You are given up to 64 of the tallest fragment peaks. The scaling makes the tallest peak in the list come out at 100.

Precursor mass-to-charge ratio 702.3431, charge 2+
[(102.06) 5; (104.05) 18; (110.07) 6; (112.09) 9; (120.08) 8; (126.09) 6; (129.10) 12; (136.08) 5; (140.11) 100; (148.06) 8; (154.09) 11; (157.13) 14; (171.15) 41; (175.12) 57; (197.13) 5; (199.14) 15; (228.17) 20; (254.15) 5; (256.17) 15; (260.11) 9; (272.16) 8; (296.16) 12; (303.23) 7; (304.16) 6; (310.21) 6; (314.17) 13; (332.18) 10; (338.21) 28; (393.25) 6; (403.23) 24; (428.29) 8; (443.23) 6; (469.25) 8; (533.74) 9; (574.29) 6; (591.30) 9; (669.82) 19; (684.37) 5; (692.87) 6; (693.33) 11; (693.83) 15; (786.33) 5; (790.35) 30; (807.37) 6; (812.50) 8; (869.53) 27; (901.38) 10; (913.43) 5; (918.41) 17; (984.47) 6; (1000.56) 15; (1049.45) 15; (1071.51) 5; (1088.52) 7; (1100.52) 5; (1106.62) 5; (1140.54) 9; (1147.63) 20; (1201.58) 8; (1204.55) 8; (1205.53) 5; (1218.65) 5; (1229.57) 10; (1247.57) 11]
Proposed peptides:
1) [Gln->pyro-Glu]-QLIMQSEMRER, 99%
Calculated monoisotopic mass: 1402.6697 Da | Precursor error: +1.4 ppm | Explained intensity: 34% | Bond coverage: 6 of 10 | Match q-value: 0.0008 | Taxon: Homo sapiens | Stretches of unproven order: Q1-I3, S6-E7, M8-R9
Assigned peaks:
102.06: E immonium
104.05: M immonium
112.09: R-NH3 immonium
175.12: y1
197.13: a2
304.16: y2
310.21: a3
338.21: b3
443.23: y3-NH3
469.25: b4
533.74: y8^2+
591.30: y4
693.33: p-H2O^2+
693.83: p-NH3^2+
790.35: y6-NH3
807.37: y6
918.41: y7-NH3
1049.45: y8-NH3
1100.52: b9
1201.58: a10
1229.57: b10

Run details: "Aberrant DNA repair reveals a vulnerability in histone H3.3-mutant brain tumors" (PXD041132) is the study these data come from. The origin of the sample is Homo sapiens. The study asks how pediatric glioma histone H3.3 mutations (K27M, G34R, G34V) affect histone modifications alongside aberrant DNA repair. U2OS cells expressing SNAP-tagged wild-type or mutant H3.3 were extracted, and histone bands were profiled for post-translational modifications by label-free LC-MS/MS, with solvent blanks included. Experimental condition: strain: U2OS; material: cells (histone gel bands from total extract). Protein cleavage by trypsin. How were the spectra acquired? On Q Exactive HF, using HCD.